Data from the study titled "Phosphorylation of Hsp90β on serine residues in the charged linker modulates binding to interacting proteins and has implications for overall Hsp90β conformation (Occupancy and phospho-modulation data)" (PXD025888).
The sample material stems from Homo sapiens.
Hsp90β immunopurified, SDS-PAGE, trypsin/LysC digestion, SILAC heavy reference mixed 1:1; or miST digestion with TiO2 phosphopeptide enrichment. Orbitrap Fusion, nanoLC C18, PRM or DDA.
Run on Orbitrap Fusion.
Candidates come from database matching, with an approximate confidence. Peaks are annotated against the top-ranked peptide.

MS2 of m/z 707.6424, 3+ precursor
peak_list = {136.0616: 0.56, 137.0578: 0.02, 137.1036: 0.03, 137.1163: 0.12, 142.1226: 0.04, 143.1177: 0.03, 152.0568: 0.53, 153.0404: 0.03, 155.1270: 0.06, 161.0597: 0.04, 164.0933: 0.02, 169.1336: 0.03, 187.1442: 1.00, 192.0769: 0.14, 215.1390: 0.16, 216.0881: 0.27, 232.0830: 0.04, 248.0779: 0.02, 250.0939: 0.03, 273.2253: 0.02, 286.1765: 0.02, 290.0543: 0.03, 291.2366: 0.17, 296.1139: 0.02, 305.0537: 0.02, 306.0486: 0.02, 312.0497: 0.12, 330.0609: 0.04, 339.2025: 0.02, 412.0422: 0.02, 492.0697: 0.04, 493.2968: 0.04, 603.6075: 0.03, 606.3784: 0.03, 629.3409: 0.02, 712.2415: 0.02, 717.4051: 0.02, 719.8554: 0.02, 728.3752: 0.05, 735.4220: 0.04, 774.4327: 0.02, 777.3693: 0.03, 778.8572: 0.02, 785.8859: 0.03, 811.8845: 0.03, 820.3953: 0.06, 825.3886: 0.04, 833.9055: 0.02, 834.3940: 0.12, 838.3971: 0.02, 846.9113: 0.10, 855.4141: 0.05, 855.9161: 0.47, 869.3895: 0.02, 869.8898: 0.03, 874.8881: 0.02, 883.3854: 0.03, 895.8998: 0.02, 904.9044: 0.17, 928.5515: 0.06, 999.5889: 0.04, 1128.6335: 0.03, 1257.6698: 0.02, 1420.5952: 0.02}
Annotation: 155.1270 y1 +K(+8); 291.2366 y2 +K(+8); 493.2968 y4 +SD; 606.3784 y5 +L; 735.4220 y6 +E; 928.5515 y8 +GK(+8); 999.5889 y9 +A; 1128.6335 y10 +E; 1257.6698 y11 +E; 629.3409 y11²⁺; 777.3693 y13²⁺ +S(ph)E; 215.1390 b2 +TI; 286.1765 b3 +A; 137.1163 y1-H2O; 273.2253 y2-H2O; 717.4051 y6-H2O; 728.3752 y13-H3PO4²⁺; 785.8859 y14-H3PO4²⁺; 869.3895 y15-H3PO4²⁺; 904.9044 y16-H3PO4²⁺; 187.1442 a2; 869.8898 y15-H3PO4²⁺ iso1
Matches:
1. TIAS(ph)DS(ph)EEEAGK(+8)ELSDK(+8)K(+8) [99%]
PTMs: phosphorylation on S4, phosphorylation on S6, a heavy SILAC label on K12, a heavy SILAC label on K17 and a heavy SILAC label on K18
Error: +1.3 ppm
Protein's organism: Homo sapiens
Neutral mass: 2119.905 Da
Residues the ladder does not order: T1-I2, S4-D5, S6-E7, G11-K12, S15-D16